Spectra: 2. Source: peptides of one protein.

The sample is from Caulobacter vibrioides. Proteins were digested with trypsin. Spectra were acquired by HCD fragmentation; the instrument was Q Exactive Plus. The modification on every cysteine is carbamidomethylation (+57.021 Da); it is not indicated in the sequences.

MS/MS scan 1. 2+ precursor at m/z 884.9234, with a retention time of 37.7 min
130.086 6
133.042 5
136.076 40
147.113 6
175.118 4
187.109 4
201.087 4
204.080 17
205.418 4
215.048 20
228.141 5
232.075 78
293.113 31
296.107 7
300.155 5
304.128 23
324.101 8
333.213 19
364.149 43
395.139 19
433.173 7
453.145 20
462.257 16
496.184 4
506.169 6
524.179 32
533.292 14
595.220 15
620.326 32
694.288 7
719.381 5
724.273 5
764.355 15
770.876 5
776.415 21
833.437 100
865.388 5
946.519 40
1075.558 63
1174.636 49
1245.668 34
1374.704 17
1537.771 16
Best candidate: ACYEAVELGGVSAESVK (confidence 99%)
Annotation:
- 130.086: y1-NH3
- 133.042: immonium C(cam)
- 136.076: immonium Y
- 147.113: y1
- 187.109: int VS
- 201.087: int EA
- 204.080: a2
- 232.075: b2
- 293.113: int YE
- 296.107: int CY-CO
- 300.155: int EAV
- 324.101: int CY
- 333.213: y3
- 364.149: int YEA
- 395.139: b3
- 453.145: int CYE
- 462.257: y4
- 496.184: a4
- 506.169: b4-H2O
- 524.179: b4
- 533.292: y5
- 595.220: b5
- 620.326: y6
- 694.288: b6
- 776.415: y8
- 833.437: y9
- 946.519: y10
- 1075.558: y11
- 1174.636: y12
- 1245.668: y13
- 1374.704: y14
- 1537.771: y15

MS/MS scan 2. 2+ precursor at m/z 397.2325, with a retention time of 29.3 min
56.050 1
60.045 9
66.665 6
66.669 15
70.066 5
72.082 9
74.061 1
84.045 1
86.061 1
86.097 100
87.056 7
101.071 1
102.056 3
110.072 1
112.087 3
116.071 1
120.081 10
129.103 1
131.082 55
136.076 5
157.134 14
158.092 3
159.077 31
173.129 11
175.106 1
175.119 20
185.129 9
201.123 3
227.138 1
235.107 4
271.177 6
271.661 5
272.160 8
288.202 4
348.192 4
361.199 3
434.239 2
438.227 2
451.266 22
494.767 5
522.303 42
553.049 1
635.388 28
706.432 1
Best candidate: SALAYLR (confidence 99%)
Annotation:
- 60.045: a1
- 86.097: immonium L/I
- 112.087: immonium R-NH3
- 131.082: a2
- 136.076: immonium Y
- 157.134: int AL-CO
- 158.092: y1-NH3
- 159.077: b2
- 175.119: y1
- 185.129: int AL
- 235.107: int AY
- 271.177: y2-NH3
- 272.160: b3
- 288.202: y2
- 348.192: int LAY
- 434.239: y3-NH3
- 451.266: y3
- 522.303: y4
- 635.388: y5
- 706.432: y6

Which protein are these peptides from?
DUF2059 domain-containing protein (CCNA_02944, A0A0H3CB21).

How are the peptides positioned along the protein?
ACYEAVELGGVSAESVK (133-149), SALAYLR (224-230).

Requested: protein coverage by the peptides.
24 of 246 residues (10%).